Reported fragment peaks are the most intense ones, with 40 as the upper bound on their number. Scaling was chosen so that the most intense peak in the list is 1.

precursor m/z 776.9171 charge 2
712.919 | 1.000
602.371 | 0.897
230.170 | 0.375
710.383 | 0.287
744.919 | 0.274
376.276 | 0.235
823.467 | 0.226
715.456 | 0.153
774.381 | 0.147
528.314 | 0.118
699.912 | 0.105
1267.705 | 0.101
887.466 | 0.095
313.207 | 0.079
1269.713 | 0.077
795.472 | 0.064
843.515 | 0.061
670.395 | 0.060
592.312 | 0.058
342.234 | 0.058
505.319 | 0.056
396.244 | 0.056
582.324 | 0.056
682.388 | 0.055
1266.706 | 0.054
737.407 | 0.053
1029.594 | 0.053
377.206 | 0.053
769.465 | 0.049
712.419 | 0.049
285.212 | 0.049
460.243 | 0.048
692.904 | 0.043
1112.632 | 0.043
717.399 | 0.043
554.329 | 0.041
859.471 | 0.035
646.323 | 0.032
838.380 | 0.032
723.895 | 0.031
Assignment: [TMT6plex]-M[Oxidation]M[Oxidation]WQIPEK[TMT6plex] - 0.99
PTMs: a TMT 6/10/11-plex tag on the N-terminus, oxidation on M1, oxidation on M2 and a TMT 6/10/11-plex tag on K8
Calculated mass: 1551.8195 Da
Mass error: +0.1 ppm
Share of listed intensity explained: 47%
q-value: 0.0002
Residues the ladder does not order: none
Fragment matches: {"cleaved tag": 230.170, "y1+": 376.276, "b1+": 377.206, "b2-CH4SO+": 460.243, "y2+": 505.319, "y3+": 602.371, "b3-CH4SO+": 646.323, "y4+": 715.456, "p-CH4SO++": 744.919, "b4-CH4SO+": 774.381, "b4+": 838.380, "y5+": 843.515, "b5-CH4SO+": 887.466, "y6+": 1029.594, "y7-CH4SO+": 1112.632}

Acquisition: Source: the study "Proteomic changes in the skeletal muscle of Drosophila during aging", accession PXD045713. Taxonomy: Drosophila melanogaster. The enzyme used for digestion was trypsin. The spectra come from Orbitrap Fusion, and fragmentation was by HCD.